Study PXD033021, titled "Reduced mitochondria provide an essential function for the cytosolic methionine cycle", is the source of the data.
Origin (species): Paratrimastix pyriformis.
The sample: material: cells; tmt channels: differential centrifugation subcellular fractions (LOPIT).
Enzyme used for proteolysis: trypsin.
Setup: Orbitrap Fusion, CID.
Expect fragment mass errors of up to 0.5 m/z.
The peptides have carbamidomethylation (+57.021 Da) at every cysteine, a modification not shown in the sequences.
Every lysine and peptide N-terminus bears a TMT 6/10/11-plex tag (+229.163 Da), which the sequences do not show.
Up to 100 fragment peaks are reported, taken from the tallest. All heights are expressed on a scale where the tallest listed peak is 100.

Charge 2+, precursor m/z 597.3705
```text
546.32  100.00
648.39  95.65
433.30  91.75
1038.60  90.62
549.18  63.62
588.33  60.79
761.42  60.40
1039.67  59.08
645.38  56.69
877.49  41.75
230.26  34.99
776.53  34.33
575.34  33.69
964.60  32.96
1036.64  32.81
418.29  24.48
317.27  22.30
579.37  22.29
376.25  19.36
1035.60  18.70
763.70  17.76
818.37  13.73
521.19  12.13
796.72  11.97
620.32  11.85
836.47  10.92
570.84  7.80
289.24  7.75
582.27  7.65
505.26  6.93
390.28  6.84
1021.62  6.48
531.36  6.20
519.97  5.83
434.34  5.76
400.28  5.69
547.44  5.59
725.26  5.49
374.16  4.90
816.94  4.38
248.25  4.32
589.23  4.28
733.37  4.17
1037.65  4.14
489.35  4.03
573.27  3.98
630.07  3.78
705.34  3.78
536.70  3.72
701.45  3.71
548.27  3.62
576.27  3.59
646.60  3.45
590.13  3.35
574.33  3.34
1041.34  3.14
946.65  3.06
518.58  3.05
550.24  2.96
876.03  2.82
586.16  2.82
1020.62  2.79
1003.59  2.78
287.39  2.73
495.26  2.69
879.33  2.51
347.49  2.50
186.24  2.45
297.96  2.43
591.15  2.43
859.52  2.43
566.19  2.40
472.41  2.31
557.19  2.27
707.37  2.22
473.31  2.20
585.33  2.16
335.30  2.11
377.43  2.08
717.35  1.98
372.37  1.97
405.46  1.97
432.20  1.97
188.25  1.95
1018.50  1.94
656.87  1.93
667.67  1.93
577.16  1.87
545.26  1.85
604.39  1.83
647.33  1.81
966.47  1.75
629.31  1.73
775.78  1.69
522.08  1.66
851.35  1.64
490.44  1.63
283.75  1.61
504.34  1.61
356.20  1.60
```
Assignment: STMVIGK
ID confidence: 99%
Next best: none in contention
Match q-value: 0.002
Taxon: Paratrimastix pyriformis
Termini: one end was not made by the enzyme
What each peak is:
546.32	y3
648.39	b4
433.30	y2
549.18	b3
588.33	precursor-H2O²⁺
761.42	b5
645.38	y4
877.49	y6
776.53	y5
418.29	b2
317.27	b1
376.25	y1
818.37	b6
521.19	a3
620.32	a4
289.24	a1
390.28	a2
434.34	y2+i
400.28	b2-H2O
547.44	y3+i
550.24	b3+i
859.52	y6-H2O
377.43	y1+i